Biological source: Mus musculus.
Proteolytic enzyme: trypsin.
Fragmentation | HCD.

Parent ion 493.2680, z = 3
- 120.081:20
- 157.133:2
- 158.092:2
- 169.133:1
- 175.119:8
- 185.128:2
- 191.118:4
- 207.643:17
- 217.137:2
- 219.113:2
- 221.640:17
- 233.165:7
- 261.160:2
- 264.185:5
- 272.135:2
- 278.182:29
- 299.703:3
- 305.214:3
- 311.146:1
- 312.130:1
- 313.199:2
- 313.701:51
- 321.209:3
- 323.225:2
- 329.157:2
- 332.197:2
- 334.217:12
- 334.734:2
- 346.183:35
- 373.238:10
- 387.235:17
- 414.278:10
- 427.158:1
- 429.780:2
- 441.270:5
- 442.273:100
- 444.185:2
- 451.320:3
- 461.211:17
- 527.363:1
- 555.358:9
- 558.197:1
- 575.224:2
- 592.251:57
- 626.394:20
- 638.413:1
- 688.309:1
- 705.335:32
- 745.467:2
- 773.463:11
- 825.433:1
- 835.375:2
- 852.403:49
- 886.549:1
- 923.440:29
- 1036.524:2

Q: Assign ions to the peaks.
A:
ion	m/z
b1	442.273
y5	592.251
b3++	313.701
y7	852.403
y3	346.183
y6	705.335
y8	923.440
b2++	278.182
b3	626.394
imm(F)	120.081
b4++	387.235
y4	461.211
b1++	221.640
b4	773.463
a1	414.278
b2	555.358
y1	175.119
int FI-CO	233.165
int AF-CO	191.118
intact tag	305.214
int FI	261.160
y9	1036.524
y4-NH3	444.185
y5-NH3	575.224
int IAF	332.197
int AF	219.113
a4	745.467
y7-NH3	835.375
y1-NH3	158.092
y2-NH3	272.135
int IA	185.128
y3-NH3	329.157
int IA-CO	157.133
b5	886.549
a2	527.363
y6-NH3	688.309

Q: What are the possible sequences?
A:
- (tmtpro)-HIAFIMDGNR | near certain

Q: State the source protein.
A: Dehydrodolichyl diphosphate synthase complex subunit Dhdds (Dhdds, Q99KU1), residues 28 to 37.

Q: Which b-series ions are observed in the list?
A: b1, b2, b3, b4 and b5.